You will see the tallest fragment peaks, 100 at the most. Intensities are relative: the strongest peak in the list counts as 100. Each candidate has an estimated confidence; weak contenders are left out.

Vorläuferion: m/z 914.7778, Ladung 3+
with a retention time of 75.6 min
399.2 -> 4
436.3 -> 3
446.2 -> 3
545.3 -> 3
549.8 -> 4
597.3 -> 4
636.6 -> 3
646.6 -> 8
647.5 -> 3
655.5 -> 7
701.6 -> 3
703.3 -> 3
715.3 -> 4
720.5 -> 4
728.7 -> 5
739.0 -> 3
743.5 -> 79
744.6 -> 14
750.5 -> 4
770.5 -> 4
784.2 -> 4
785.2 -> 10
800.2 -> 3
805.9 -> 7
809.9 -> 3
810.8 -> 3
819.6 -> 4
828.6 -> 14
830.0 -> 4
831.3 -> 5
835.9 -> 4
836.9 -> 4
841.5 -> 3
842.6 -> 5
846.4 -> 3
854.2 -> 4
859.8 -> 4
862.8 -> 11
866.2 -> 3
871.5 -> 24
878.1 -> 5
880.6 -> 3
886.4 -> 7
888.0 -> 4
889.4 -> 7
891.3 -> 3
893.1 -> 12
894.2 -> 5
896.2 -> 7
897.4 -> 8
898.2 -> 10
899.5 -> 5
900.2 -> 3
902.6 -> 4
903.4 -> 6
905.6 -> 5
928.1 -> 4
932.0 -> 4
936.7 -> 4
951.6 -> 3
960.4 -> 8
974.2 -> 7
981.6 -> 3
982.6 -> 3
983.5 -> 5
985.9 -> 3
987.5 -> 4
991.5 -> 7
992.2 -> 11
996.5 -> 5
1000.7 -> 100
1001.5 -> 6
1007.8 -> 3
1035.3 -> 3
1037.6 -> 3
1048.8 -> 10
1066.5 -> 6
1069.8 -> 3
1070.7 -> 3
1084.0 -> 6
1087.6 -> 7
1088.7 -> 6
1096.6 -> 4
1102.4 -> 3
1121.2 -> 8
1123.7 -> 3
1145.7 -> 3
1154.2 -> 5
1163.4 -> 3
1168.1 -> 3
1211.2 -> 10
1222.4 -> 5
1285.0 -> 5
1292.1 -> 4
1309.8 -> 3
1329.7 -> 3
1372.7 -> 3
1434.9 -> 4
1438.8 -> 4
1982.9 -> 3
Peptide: QLGMDHALEEALM[Oxidation]LSSEQPPLNFR
Match probability: 80%
Lower-ranked matches: QLGM[Oxidation]DHALEEALMLSSEQPPLNFR 20%
Localization is not certain.
Organism: Trypanosoma brucei
Neutral mass: 2741.312 Da
Explained peaks for the first candidate:
y3+: 436.3
b5+: 545.3
y5+ or b12-NH3++: 646.6
y6+: 743.5
y6+ 13C: 744.6
b14++: 785.2
b15++: 828.6
b16-H2O++: 862.8
y7+: 871.5
b17++: 936.7
y8-H2O+: 982.6
y8+ or b18++: 1000.7
b19++: 1048.8
y9+: 1087.6
y9+ 13C: 1088.7
b21++: 1154.2
b22++: 1211.2
y12+: 1434.9

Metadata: The sample was taken from Trypanosoma brucei brucei TREU927. Conditions of this sample: strain: TREU927; material: affinity-purified mitoribosomal small subunit assembly intermediate. Digestion was done with trypsin. Run on LTQ Orbitrap Elite. MS2 resolution: low (0.5 m/z tolerance).